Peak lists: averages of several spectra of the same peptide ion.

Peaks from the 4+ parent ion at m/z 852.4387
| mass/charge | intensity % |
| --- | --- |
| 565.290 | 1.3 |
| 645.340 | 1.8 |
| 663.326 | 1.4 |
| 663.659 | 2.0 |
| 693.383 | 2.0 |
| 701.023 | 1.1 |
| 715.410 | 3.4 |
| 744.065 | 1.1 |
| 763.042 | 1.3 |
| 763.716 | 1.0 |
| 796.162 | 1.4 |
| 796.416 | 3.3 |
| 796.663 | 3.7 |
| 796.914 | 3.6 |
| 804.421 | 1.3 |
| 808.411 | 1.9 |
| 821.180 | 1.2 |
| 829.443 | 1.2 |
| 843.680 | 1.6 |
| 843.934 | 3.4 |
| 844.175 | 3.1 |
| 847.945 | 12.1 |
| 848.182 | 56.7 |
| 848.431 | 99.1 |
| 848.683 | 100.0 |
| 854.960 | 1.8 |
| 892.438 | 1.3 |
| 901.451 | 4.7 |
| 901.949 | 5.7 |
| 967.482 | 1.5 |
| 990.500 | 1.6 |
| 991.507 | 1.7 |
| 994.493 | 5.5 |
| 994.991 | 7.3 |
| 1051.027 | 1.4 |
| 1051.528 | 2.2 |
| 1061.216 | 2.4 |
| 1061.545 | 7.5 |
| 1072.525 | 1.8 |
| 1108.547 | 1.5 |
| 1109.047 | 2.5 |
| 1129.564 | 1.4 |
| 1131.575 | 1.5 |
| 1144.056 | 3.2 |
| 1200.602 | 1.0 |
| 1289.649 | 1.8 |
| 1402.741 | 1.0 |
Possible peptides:
1. QPPGKALEWLADIWWDDKKHYNPSLKDR, probability 90%
Modified residues: none | Formula: C158H232N42O43 | Calculated mass: 3405.7258 Da | Cleavages seen: 12 of 27 | Order not fixed by the main ion series: Q1-P2, P3-W9, H20-Y21, P23-R28
Annotated peaks: y6 = 715.410, y7 +N = 829.443, y9 +HY = 1129.564, y9^2 = 565.290, y11^2 +KK = 693.383, y13^2 +DD = 808.411, y14^2 +W = 901.451, y15^2 +W = 994.493, y15^3 = 663.326, y16^2 +I = 1051.027, y16^3 = 701.023, y17^2 +D = 1108.547, y18^2 +A = 1144.056, y18^3 = 763.042, y19^2 +L = 1200.602, y26^3 = 1061.216, y26^4 = 796.162, b21^2 = 1289.649, y14-H2O^2 = 892.438, b8-NH3 = 804.421, b9-NH3 = 990.500, b12-NH3^2 = 645.340, b13-NH3 = 1402.741, precursor-H2O^4 = 847.945, precursor-NH3^4 = 848.182, y15^3+i = 663.659, y26^4+i = 796.416, y26^4+2i = 796.663, y26^4+3i = 796.914, precursor-NH3^4+i = 848.431, precursor-NH3^4+2i = 848.683, y14^2+i = 901.949, b9-NH3+i = 991.507, y15^2+i = 994.991, y16^2+i = 1051.528, y26^3+i = 1061.545, y17^2+i = 1109.047

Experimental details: Fragmentation mode: HCD.